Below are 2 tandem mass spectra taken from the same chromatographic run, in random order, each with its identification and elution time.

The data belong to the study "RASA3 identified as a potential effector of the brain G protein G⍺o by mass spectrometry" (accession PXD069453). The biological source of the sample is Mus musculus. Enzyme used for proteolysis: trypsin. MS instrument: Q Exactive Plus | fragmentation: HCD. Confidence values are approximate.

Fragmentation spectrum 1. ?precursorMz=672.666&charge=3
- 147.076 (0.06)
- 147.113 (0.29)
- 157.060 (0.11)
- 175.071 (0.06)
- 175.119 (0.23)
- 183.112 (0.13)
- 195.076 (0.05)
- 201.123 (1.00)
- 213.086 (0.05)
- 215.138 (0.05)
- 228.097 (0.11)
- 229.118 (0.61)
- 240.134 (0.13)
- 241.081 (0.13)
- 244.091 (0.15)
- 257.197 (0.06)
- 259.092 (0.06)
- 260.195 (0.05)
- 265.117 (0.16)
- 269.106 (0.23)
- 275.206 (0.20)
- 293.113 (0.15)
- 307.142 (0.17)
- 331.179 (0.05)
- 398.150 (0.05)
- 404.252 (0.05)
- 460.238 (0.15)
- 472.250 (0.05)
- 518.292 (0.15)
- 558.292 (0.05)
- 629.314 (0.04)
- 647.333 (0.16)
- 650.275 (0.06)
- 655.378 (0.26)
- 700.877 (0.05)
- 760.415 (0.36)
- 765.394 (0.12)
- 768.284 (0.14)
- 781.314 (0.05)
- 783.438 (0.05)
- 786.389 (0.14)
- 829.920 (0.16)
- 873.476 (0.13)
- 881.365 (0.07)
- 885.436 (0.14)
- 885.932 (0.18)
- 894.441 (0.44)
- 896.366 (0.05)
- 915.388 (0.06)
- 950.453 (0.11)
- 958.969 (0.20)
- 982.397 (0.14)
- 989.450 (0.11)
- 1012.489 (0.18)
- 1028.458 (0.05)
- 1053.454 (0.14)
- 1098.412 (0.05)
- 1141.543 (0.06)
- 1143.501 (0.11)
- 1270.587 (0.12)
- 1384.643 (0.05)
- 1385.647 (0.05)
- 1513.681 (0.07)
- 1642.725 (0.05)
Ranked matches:
- VEEEEERNQILQ[+0.9840]NEKK - strong, 95%
Peak labels:
| m/z | ion |
|---|---|
| 147.113 | y1+ |
| 201.123 | a2+ |
| 229.118 | b2+ |
| 241.081 | internal EE-H2O |
| 244.091 | internal Q[+0.9840]N |
| 257.197 | y2-H2O+ |
| 259.092 | internal EE |
| 275.206 | y2+ |
| 404.252 | y3+ |
| 518.292 | y4+ |
| 629.314 | y5-H2O+ |
| 647.333 | y5+ |
| 700.877 | y11++ |
| 760.415 | y6+ |
| 765.394 | y12++ |
| 829.920 | y13++ |
| 885.436 | y14-H2O++ |
| 885.932 | y14-NH3++ |
| 894.441 | y14++ |
| 950.453 | y15-NH3++ |
| 958.969 | y15++ |
| 1143.501 | b9+ |
tR = 45.4 min

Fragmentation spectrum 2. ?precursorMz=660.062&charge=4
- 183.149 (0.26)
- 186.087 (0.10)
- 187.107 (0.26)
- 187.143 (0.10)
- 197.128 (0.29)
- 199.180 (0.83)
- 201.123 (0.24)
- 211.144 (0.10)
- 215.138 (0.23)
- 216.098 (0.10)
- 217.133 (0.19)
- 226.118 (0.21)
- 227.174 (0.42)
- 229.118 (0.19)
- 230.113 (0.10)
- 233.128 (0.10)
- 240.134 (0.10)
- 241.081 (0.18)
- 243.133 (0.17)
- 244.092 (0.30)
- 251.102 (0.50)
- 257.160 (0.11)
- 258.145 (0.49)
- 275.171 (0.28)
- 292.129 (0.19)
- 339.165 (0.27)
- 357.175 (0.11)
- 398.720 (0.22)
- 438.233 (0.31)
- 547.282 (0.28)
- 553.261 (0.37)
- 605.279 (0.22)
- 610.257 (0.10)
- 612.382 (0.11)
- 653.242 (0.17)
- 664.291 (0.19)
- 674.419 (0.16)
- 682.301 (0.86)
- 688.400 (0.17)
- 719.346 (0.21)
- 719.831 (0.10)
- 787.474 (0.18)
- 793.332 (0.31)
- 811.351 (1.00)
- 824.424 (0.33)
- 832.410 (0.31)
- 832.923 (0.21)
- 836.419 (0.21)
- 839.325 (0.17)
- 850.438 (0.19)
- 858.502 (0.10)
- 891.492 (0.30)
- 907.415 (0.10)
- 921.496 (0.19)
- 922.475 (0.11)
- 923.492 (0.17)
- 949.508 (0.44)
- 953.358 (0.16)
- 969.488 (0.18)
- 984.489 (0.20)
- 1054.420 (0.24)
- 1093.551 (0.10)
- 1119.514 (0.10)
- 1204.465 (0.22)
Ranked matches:
- LLTQHENIKNEIDN[+0.9840]YEEDYQK - strong, 85%
- LLTQHENIKN[+0.9840]EIDNYEEDYQK - very weak, 10%
Peak labels (top candidate):
| m/z | ion |
|---|---|
| 187.143 | internal LT-CO |
| 197.128 | internal LT-H2O |
| 199.180 | a2+ |
| 201.123 | internal ID-CO |
| 215.138 | internal LT |
| 216.098 | internal EN-CO |
| 227.174 | b2+ |
| 229.118 | internal ID |
| 230.113 | internal TQ |
| 243.133 | internal EI |
| 244.092 | internal EN |
| 257.160 | y2-H2O+ |
| 258.145 | y2-NH3+ |
| 275.171 | y2+ |
| 292.129 | internal YQ |
| 339.165 | internal ENI-H2O |
| 357.175 | internal ENI |
| 438.233 | y3+ |
| 553.261 | y4+ |
| 664.291 | y5-H2O+ |
| 682.301 | y5+ |
| 793.332 | y6-H2O+ |
| 811.351 | y6+ |
| 832.410 | b14++ |
| 836.419 | b7+ |
| 949.508 | b8+ |
| 1204.465 | y9+ |
tR = 94.8 min